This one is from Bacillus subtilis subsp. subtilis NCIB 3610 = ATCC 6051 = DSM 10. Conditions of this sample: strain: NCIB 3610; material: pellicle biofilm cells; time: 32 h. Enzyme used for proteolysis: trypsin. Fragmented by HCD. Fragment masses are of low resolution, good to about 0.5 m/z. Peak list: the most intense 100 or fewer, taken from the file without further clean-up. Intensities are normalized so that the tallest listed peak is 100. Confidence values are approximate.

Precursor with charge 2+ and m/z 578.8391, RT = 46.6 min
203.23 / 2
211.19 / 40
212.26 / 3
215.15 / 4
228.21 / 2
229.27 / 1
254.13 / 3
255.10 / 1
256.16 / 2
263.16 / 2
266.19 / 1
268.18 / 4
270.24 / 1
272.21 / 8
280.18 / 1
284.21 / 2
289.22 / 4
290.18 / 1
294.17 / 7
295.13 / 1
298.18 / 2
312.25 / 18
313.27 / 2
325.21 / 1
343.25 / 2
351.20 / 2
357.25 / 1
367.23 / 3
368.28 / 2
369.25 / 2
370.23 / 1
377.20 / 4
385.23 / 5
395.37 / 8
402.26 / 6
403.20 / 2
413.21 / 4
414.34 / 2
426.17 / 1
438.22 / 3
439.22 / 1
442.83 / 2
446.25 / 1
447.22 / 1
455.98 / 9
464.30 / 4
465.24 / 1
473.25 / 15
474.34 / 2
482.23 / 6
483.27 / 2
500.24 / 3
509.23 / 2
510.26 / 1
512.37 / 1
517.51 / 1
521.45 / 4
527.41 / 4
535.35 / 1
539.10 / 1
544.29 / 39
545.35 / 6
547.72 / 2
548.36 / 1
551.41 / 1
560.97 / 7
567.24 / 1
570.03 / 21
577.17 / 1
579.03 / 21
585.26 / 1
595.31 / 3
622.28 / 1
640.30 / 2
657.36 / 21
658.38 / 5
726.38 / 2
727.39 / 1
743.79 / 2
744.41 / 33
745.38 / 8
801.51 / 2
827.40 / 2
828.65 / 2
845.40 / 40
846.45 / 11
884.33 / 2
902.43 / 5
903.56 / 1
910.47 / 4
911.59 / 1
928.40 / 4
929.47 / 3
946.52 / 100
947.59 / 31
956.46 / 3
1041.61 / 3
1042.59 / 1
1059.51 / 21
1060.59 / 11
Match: PLTTSIAALNR (0.99)
Calculated monoisotopic mass: 1155.6612 Da; Precursor error: +2.1 ppm; Intensity explained: 72%; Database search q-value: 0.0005; Measured neutral mass: 1155.664 Da; Termini: one end was not made by the enzyme; Order not fixed by the main ion series: N10-R11
Peak assignments:
289.22 y2+ +NR
402.26 y3+ +L
473.25 y4+ +A
544.29 y5+ +A
657.36 y6+ +I
744.41 y7+ +S
845.40 y8+ +T
946.52 y9+ +T
1059.51 y10+ +L
211.19 b2+ +PL
312.25 b3+ +T
413.21 b4+ +T
500.24 b5+ +S
827.40 y8-H2O+
928.40 y9-H2O+
1041.61 y10-H2O+
294.17 b3-H2O+
482.23 b5-H2O+
595.31 b6-H2O+
284.21 a3+
570.03 precursor-H2O++
403.20 y3+ isotope
474.34 y4+ isotope
483.27 b5-H2O+ isotope
545.35 y5+ isotope
658.38 y6+ isotope
745.38 y7+ isotope
846.45 y8+ isotope
947.59 y9+ isotope
1060.59 y10+ isotope